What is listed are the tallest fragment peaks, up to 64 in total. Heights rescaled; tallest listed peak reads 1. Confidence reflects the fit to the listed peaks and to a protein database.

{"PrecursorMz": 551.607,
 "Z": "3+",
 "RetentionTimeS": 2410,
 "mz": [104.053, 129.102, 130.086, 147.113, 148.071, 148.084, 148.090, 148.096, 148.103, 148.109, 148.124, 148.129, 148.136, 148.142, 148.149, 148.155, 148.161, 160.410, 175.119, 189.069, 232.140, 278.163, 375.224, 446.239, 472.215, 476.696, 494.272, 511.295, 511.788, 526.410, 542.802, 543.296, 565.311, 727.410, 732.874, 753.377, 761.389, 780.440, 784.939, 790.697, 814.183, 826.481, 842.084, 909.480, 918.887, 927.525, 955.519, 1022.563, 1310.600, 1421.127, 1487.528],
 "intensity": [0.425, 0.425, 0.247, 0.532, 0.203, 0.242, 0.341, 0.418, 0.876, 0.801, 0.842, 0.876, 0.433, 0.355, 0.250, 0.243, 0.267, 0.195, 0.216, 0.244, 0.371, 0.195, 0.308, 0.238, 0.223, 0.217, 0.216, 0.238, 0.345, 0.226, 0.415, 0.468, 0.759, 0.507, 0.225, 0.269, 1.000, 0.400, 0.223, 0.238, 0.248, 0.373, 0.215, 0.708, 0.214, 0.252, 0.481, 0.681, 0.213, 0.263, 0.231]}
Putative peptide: MGDNNVIESKAYVGR (99%)
Chemical formula: C69H113N21O24S
Explained intensity: 30%
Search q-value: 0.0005
Protein: Dynactin subunit 6 (DCTN6, O00399)
Measured neutral mass: 1651.799 Da
Residues the ladder does not order: D3-V6, S9-K10, Y12-V13
Peak assignments: 761.389 -> y14^2, 565.311 -> y5, 909.480 -> y8, 1022.563 -> y9, 104.053 -> imm(M), 780.440 -> y7, 232.140 -> y2, 511.788 -> y9^2, 189.069 -> b2, 446.239 -> y8-H2O^2, 732.874 -> y13^2, 175.119 -> y1, 494.272 -> y4

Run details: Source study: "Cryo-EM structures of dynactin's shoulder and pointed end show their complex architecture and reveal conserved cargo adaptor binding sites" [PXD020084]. The origin of the sample is Homo sapiens. The proteins underwent trypsin digestion. The measurements were made on Orbitrap Fusion Lumos.